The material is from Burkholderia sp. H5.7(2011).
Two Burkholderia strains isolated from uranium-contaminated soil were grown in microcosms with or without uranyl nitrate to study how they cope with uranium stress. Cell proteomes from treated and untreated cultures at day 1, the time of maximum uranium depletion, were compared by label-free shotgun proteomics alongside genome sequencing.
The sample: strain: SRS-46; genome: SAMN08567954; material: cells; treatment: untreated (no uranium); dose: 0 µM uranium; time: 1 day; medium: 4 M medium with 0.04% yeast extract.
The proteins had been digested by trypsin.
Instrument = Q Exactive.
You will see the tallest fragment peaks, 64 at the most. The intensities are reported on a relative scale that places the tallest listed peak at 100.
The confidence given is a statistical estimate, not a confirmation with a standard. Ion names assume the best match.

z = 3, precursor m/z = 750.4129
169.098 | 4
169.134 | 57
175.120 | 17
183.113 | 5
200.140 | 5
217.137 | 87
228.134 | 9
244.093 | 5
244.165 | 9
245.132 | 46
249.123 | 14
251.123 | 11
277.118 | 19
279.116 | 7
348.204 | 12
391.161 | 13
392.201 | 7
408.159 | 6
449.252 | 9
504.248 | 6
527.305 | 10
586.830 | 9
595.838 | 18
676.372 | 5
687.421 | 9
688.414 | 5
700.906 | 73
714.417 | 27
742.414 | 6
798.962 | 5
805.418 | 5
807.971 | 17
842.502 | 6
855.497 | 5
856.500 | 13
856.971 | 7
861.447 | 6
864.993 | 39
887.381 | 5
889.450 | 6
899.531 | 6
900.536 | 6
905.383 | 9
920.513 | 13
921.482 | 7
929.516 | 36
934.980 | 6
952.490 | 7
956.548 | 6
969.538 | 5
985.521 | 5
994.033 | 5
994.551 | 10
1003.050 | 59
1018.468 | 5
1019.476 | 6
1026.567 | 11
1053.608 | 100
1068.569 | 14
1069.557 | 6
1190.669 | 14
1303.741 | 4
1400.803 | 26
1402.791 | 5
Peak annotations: {"175.120": "y1", "714.417": "y6", "956.548": "y8", "1053.608": "y9", "527.305": "y9++", "1190.669": "y10", "595.838": "y10++", "1303.741": "y11", "1400.803": "y12", "700.906": "y12++", "807.971": "y14++", "864.993": "y15++", "929.516": "y16++", "1003.050": "y17++", "1068.569": "y18++", "245.132": "b2", "392.201": "b3", "586.830": "y10-H2O++", "798.962": "y14-H2O++", "920.513": "y16-H2O++", "217.137": "a2", "200.140": "int(NL-CO)", "228.134": "int(NL)", "244.093": "int(EN)", "249.123": "int(FE-CO)", "251.123": "int(MF-CO)", "277.118": "int(FE)", "279.116": "int(MF)", "348.204": "int(PLH)", "391.161": "int(FEN)", "408.159": "int(MFE)", "449.252": "int(TPLH)", "504.248": "int(FENL)"}
Possible sequences:
#1 IMFENLTPLHPNKPLSLER - 99%
PTMs: none; Elemental formula: C102H165N27O28S; Monoisotopic mass: 2248.2038 Da; Precursor error: +5.8 ppm; Explained intensity: 75%; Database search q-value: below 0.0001; Order not shown by the fragments: L6-T7, N12-K13, P14-E18